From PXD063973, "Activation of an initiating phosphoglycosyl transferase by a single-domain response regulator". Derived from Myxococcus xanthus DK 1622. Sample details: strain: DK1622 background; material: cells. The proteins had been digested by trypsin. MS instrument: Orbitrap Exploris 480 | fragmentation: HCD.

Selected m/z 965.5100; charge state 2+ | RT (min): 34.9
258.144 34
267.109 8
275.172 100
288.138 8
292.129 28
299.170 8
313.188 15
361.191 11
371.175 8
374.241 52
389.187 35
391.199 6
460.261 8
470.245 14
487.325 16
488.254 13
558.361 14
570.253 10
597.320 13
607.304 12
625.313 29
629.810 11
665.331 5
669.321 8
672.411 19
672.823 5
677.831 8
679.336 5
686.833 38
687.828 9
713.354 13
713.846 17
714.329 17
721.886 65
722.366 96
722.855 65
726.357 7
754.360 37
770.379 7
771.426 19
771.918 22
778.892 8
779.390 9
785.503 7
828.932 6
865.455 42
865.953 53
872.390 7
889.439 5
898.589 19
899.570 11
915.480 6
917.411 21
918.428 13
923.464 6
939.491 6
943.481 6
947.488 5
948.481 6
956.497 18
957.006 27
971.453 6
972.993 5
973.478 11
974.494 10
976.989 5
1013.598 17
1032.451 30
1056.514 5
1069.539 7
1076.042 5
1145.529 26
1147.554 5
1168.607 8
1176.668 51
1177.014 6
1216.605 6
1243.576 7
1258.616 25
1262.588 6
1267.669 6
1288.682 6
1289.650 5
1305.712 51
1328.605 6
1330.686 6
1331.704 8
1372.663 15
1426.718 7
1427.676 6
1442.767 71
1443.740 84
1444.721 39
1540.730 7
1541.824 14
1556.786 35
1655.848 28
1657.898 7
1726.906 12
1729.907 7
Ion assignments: b3 = 258.144; HE internal = 267.109; y3 = 275.172; VGM internal = 288.138; LNA internal = 299.170; a4 = 361.191; b4-H2O = 371.175; y4 = 374.241; b4 = 389.187; a5 = 460.261; b5-H2O = 470.245; y5 = 487.325; b5 = 488.254; y6 = 558.361; a6 = 597.320; b6-H2O = 607.304; b6 = 625.313; b11²⁺ = 629.810; y7 = 672.411; b12-H2O²⁺ = 677.831; b12²⁺ = 686.833; b13-H2O²⁺ = 713.354; b13-NH3²⁺ = 713.846; y13²⁺ = 721.886; a7 = 726.357; b7 = 754.360; b14-NH3²⁺ = 770.379; y14²⁺ = 771.426; b14²⁺ = 778.892; b14²⁺ iso1 = 779.390; y8 = 785.503; y16²⁺ = 865.455; y16²⁺ iso1 = 865.953; y9 = 898.589; b8 = 917.411; parent-H2O²⁺ = 956.497; parent-NH3²⁺ = 957.006; y10 = 1013.598; b9 = 1032.451; b10 = 1145.529; y11 = 1176.668; b11 = 1258.616; y12-NH3 = 1288.682; y12 = 1305.712; b12 = 1372.663; y13 = 1442.767; y14 = 1541.824; b14 = 1556.786; b15 = 1655.848; b16 = 1726.906; y16 = 1729.907
Candidate: TVGMVHEYDLLNALVAGK - firm, 99%
Mods: none | Calculated mass: 1929.0030 Da | Precursor error: +1.3 ppm | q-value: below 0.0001 | Protein match: Cystathionine beta-synthase (MXAN_2041, Q1DAQ3) | Protein positions: 375-392 | Neutral mass: 1929.005 Da | Residues whose order the peaks leave open: T1-V2, G17-K18